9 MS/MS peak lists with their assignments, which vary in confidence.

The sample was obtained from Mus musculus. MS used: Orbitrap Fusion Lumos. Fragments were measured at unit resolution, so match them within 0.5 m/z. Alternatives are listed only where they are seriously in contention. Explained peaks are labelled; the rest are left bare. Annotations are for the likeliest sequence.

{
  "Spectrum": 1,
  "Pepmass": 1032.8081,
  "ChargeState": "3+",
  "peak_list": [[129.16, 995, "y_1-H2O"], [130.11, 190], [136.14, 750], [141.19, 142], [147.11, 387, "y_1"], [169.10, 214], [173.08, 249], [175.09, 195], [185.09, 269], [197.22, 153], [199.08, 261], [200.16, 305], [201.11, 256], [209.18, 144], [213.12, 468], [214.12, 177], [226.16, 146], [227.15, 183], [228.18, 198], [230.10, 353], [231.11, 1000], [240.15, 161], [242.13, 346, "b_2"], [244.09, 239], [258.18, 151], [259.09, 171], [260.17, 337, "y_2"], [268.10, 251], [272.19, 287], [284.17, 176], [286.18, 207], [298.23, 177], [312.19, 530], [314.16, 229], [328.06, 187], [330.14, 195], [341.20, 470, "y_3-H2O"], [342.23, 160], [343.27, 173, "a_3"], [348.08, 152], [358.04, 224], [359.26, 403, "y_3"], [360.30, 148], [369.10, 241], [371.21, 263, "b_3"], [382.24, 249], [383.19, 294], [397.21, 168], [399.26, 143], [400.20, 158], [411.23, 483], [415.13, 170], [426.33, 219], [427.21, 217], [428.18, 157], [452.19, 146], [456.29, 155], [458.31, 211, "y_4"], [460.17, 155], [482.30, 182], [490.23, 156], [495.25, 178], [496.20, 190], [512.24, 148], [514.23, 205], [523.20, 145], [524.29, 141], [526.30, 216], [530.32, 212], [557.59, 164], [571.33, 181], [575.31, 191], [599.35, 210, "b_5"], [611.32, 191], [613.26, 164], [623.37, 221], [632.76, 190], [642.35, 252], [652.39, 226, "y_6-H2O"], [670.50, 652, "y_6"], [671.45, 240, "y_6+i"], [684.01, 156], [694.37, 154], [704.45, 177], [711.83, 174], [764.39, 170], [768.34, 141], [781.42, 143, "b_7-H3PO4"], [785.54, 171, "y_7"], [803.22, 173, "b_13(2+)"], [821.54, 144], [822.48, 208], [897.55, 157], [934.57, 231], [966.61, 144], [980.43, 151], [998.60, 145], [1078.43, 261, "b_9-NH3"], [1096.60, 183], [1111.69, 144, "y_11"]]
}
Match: IKEEVLS[Phospho]ESET[Phospho]EAHQDAAALDPDVVIK, probability 45%; IKEEVLSES[Phospho]ET[Phospho]EAHQDAAALDPDVVIK, probability 30%; IKEEVLS[Phospho]ES[Phospho]ETEAHQDAAALDPDVVIK, probability 25%
Observed mass: 3095.402 Da

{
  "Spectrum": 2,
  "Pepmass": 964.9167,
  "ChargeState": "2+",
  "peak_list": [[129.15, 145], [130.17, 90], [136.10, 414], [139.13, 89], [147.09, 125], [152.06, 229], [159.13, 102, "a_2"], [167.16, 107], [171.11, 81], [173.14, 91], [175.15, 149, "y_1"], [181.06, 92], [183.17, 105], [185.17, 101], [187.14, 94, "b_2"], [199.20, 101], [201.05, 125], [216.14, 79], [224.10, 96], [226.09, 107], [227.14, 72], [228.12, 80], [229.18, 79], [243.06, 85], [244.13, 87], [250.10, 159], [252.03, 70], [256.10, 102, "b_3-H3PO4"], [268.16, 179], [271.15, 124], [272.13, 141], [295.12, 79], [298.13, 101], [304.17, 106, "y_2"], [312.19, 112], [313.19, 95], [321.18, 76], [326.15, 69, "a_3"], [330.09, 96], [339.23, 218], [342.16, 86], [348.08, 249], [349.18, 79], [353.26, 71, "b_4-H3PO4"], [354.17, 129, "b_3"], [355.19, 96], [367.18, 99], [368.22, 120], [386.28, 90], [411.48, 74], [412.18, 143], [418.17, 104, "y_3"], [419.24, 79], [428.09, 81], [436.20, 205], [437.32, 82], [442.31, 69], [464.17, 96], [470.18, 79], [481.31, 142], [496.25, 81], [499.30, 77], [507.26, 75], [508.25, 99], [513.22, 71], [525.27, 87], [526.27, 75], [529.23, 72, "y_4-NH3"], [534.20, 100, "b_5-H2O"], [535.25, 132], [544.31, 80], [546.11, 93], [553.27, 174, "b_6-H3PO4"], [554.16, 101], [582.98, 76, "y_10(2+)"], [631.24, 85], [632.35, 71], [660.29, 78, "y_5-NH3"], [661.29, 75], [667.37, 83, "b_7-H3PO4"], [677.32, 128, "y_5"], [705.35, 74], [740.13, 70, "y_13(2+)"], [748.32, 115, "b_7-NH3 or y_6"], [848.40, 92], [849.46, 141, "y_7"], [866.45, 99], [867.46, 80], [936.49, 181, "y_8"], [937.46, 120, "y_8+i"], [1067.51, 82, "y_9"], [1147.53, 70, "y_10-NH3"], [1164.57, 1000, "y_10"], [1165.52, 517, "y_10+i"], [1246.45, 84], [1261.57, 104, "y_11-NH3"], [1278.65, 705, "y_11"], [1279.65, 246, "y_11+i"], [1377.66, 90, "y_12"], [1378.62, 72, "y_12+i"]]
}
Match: SVS[Phospho]PTVNPMSTAMQNER, probability 95%
Formula: C74H126N23O31PS2
Precursor mass error: +1.0 ppm
Share of listed intensity explained: 41%
Observed mass: 1927.819 Da

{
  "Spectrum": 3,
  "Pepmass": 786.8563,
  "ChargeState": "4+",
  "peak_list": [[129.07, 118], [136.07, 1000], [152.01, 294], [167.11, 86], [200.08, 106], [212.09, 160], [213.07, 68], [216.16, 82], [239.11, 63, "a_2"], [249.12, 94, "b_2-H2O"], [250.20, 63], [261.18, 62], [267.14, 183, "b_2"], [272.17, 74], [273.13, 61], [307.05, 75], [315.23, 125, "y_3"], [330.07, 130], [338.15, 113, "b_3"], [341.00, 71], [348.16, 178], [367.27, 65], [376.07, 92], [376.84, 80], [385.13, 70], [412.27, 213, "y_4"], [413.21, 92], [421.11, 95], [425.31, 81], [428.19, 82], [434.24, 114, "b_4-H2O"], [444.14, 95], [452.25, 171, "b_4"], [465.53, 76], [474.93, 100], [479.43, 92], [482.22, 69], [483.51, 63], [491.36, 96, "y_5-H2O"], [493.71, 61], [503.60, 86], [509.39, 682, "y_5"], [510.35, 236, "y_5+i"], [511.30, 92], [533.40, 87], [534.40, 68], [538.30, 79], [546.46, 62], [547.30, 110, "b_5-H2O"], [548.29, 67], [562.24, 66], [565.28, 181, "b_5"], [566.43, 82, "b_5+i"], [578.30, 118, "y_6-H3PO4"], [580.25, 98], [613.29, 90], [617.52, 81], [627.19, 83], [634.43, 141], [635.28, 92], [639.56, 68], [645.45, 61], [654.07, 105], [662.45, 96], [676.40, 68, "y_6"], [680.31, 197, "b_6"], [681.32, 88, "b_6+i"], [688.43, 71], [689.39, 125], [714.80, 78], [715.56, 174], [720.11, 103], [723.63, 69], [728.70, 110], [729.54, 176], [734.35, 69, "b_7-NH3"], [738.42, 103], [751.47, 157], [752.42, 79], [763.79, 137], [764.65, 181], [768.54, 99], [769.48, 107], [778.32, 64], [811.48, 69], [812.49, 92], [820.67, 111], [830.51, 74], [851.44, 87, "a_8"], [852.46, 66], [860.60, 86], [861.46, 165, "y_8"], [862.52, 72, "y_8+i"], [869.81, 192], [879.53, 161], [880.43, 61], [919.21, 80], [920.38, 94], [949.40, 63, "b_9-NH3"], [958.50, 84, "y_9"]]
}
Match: EHANIDAQSGSQAPNPSTTIS[Phospho]PGKS[Phospho]PPPAK, probability 70%; EHANIDAQSGSQAPNPSTT[Phospho]ISPGKS[Phospho]PPPAK, probability 10%; EHANIDAQSGSQAPNPS[Phospho]TTISPGKS[Phospho]PPPAK, probability 10%; EHANIDAQSGSQAPNPST[Phospho]TISPGKS[Phospho]PPPAK, probability 5%
Observed mass: 3143.396 Da

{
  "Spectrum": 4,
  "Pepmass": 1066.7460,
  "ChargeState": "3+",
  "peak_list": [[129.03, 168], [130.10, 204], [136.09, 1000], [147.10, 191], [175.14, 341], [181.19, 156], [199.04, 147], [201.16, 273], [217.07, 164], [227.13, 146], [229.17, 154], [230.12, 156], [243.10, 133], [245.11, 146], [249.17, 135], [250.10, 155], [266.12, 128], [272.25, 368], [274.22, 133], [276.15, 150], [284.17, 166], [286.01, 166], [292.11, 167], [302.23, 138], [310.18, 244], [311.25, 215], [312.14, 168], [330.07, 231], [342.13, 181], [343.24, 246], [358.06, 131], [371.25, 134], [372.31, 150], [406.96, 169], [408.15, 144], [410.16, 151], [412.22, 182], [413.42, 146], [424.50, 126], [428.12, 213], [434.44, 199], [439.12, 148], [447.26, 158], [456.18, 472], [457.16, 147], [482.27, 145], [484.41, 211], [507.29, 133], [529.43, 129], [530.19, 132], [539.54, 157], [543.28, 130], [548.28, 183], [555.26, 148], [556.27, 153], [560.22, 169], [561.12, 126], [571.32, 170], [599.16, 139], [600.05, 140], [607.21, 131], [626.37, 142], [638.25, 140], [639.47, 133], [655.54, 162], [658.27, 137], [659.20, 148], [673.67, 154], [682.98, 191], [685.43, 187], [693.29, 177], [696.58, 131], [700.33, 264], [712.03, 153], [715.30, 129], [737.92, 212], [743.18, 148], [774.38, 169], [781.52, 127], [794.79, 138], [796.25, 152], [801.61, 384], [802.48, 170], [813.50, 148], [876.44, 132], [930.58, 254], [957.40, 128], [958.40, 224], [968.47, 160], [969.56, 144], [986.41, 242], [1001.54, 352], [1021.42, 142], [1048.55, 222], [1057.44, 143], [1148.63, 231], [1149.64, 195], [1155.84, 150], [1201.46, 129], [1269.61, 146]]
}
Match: not identified
Observed mass: 3197.216 Da

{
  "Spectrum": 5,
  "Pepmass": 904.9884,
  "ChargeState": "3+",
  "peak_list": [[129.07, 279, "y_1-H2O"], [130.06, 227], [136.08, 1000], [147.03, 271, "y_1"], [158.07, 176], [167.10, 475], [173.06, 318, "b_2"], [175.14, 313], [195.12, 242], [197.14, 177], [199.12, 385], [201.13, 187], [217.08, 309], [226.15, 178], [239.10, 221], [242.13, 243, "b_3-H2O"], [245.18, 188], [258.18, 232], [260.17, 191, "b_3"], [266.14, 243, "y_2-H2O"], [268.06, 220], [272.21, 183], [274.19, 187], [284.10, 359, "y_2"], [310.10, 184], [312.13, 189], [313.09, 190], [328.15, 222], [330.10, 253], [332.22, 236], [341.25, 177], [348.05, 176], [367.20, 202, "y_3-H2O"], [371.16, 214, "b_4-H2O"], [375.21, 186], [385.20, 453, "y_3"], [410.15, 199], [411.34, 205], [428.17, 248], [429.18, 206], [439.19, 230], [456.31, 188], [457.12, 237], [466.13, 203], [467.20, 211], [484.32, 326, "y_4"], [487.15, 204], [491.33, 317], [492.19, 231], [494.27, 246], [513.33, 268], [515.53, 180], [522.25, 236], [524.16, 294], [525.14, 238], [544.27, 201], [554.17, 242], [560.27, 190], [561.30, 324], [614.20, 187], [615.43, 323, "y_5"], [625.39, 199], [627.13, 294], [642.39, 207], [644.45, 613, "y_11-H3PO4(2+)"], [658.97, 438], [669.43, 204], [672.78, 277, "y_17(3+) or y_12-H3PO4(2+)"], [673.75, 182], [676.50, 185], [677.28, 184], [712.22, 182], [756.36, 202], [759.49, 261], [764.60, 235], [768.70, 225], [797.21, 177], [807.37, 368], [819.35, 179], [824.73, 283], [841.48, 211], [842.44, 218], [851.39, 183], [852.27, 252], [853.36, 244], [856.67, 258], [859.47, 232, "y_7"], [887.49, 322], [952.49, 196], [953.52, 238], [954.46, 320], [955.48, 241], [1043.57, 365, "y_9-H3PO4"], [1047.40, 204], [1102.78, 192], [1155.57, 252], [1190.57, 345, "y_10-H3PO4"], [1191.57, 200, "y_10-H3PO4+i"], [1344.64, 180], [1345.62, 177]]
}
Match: DGSEQT[Phospho]DEEAEGPFS[Phospho]DDEMVTHK, probability 65%; DGS[Phospho]EQTDEEAEGPFS[Phospho]DDEMVTHK, probability 35%
Observed mass: 2711.943 Da

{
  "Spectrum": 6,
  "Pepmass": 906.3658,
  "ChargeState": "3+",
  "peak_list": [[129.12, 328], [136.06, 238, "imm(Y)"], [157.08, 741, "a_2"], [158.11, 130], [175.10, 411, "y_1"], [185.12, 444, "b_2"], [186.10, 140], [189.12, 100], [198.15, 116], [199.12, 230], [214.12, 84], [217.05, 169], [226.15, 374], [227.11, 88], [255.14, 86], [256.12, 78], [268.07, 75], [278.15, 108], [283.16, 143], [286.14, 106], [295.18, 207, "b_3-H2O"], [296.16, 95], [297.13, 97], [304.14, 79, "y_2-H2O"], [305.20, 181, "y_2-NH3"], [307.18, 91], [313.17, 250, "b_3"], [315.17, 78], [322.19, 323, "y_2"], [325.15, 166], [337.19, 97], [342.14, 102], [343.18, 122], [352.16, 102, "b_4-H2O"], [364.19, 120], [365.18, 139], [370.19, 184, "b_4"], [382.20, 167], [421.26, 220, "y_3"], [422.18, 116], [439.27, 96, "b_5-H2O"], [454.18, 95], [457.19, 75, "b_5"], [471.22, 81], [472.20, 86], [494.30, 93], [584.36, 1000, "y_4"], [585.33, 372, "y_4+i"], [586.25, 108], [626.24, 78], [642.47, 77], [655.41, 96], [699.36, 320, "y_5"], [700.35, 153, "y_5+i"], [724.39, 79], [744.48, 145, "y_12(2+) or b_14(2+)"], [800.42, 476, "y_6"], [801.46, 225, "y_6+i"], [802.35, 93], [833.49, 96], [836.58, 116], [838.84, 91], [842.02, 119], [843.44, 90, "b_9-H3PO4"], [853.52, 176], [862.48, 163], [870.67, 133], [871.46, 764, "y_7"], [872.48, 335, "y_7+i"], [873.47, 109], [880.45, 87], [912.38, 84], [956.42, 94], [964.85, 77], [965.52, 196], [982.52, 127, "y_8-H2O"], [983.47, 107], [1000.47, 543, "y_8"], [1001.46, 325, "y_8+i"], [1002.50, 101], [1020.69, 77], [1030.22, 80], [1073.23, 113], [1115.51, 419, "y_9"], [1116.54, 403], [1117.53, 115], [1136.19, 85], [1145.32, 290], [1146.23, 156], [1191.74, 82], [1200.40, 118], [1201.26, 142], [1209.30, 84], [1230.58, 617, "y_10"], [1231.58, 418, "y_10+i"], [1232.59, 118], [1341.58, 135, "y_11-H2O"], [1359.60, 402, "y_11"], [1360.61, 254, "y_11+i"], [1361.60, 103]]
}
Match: SPQGSSES[Phospho]TSSDKEDDEATDYVFR, probability 30%; SPQGSSESTSS[Phospho]DKEDDEATDYVFR, probability 20%; SPQGSSEST[Phospho]SSDKEDDEATDYVFR, probability 20%; SPQGSSESTS[Phospho]SDKEDDEATDYVFR, probability 15%
Observed mass: 2716.076 Da

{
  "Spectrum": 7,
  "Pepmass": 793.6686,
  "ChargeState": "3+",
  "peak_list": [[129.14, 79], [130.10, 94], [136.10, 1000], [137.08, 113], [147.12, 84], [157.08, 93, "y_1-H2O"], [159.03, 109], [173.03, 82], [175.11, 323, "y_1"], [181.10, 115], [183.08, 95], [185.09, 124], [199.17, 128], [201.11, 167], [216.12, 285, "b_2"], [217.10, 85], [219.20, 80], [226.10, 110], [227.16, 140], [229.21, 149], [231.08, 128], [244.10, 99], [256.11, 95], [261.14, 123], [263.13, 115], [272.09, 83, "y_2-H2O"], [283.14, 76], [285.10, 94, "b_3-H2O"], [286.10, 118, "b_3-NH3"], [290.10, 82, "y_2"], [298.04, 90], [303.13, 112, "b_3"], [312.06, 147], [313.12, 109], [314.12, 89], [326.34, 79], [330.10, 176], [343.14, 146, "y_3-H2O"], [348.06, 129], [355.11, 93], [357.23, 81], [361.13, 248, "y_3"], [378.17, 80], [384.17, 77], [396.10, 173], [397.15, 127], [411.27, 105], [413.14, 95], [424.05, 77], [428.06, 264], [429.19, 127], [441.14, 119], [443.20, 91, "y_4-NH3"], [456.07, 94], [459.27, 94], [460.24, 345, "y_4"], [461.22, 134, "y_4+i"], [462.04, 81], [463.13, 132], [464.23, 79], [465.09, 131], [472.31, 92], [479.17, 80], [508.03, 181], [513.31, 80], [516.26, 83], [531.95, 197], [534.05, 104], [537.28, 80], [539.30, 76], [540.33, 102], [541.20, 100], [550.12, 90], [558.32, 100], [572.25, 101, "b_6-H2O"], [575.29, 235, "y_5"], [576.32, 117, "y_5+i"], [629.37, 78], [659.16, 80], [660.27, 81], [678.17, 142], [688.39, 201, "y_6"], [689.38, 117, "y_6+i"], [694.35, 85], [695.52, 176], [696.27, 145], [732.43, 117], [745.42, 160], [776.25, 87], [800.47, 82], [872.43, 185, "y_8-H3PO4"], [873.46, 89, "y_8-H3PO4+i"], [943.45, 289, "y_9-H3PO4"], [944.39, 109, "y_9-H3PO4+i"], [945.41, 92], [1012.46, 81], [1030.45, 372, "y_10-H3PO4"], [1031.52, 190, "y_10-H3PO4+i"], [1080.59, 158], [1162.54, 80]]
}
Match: SQSSSLLDMGNMSAS[Phospho]DLDVADR, probability 85%
Formula: C90H152N27O42PS2
Precursor mass error: +3.0 ppm
Share of listed intensity explained: 31%
Observed mass: 2377.984 Da

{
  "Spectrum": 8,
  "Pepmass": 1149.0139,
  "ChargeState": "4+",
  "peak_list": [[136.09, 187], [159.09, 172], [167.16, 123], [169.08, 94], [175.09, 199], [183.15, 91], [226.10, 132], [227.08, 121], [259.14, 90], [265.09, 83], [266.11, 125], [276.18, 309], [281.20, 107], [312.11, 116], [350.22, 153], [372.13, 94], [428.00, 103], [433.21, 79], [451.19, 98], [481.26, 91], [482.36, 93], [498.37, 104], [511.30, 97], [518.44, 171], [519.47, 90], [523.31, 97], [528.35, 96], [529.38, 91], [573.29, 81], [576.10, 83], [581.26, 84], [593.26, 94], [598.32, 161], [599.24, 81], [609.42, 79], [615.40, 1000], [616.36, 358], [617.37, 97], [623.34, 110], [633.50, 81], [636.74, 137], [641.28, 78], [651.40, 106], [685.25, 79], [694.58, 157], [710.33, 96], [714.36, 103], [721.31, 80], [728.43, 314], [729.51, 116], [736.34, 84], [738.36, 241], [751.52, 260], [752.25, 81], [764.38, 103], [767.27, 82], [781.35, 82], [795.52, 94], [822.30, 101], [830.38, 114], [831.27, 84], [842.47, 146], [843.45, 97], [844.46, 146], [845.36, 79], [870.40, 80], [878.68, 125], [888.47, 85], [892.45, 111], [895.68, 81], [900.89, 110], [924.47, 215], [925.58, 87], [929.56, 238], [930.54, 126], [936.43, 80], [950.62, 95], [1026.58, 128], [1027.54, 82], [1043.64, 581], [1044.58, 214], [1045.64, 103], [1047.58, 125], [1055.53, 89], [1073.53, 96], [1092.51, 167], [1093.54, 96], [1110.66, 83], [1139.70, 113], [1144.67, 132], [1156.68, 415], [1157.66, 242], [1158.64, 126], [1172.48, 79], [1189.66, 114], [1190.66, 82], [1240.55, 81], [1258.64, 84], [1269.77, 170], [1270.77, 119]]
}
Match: no peptide assigned
Observed mass: 4592.026 Da

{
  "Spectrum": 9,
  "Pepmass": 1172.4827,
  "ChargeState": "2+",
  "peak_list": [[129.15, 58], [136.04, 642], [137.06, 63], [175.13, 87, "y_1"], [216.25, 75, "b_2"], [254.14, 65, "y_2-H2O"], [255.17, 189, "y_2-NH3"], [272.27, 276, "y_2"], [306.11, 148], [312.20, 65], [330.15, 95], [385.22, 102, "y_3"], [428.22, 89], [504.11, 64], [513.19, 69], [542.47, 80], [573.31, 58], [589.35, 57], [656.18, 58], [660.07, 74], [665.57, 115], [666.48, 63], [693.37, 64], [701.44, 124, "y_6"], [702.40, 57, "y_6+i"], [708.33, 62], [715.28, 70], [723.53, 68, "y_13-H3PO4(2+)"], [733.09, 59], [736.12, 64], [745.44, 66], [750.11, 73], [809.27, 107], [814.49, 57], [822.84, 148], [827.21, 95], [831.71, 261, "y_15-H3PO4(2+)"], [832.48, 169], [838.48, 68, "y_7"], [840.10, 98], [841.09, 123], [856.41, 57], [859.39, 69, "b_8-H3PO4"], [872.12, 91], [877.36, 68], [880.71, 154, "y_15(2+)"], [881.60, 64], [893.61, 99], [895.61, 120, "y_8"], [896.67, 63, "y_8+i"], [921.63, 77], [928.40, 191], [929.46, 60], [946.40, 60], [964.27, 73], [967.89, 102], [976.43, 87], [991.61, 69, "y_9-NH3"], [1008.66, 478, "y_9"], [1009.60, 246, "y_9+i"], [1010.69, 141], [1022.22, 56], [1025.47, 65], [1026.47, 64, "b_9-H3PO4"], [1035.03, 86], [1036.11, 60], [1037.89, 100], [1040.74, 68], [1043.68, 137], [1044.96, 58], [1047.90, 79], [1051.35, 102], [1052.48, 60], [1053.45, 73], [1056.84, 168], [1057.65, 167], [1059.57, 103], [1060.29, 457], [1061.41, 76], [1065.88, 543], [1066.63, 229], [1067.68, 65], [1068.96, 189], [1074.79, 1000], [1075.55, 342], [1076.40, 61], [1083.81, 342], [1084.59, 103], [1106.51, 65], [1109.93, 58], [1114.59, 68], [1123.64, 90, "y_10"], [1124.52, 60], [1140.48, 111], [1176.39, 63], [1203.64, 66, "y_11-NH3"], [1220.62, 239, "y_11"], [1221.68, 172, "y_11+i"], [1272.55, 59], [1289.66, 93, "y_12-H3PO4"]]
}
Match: TNS[Phospho]SDSERS[Phospho]PDLGHSTQIPR, probability 40%; TNSS[Phospho]DSERS[Phospho]PDLGHSTQIPR, probability 30%; T[Phospho]NSSDSERS[Phospho]PDLGHSTQIPR, probability 25%
Observed mass: 2342.951 Da